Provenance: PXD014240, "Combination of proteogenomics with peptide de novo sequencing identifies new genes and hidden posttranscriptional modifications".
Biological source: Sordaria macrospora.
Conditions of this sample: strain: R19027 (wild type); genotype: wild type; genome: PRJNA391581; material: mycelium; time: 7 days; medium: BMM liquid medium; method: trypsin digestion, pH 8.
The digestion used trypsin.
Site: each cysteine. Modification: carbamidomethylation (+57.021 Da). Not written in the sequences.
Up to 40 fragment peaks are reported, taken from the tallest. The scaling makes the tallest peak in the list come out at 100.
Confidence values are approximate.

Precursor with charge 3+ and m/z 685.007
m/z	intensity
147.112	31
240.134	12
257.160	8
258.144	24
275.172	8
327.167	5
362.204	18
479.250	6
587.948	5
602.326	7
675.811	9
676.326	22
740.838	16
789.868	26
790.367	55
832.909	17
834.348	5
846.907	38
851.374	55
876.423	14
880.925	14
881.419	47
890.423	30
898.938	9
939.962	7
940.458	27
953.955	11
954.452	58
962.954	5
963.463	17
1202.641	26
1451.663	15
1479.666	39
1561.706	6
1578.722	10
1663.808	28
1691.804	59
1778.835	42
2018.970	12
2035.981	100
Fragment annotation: {"147.112": "y1", "257.160": "y2-H2O", "258.144": "y2-NH3", "275.172": "y2", "362.204": "y3", "479.250": "b4", "675.811": "b11²⁺", "789.868": "b13²⁺", "834.348": "b7-NH3", "851.374": "b7", "880.925": "b15-H2O²⁺", "881.419": "b15-NH3²⁺", "939.962": "y16-H2O²⁺", "940.458": "y16-NH3²⁺", "953.955": "b16²⁺", "1202.641": "y10", "1451.663": "a12", "1479.666": "b12", "1561.706": "b13-NH3", "1578.722": "b13", "1663.808": "a14", "1691.804": "b14", "1778.835": "b15"}
Candidate: RGQHQEDVERDEVLSQK
Reliability: high, 99%
Chemical formula: C83H137N29O32 | Monoisotopic mass: 2051.9984 Da | Matched intensity: 55% | Backbone bonds with an ion: 8 of 16 | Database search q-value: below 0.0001 | Source protein: Vacuolar protein sorting-associated protein 9a (SMACR_00836, A0A8S9A3A3) | Precursor neutral mass: 2051.999 Da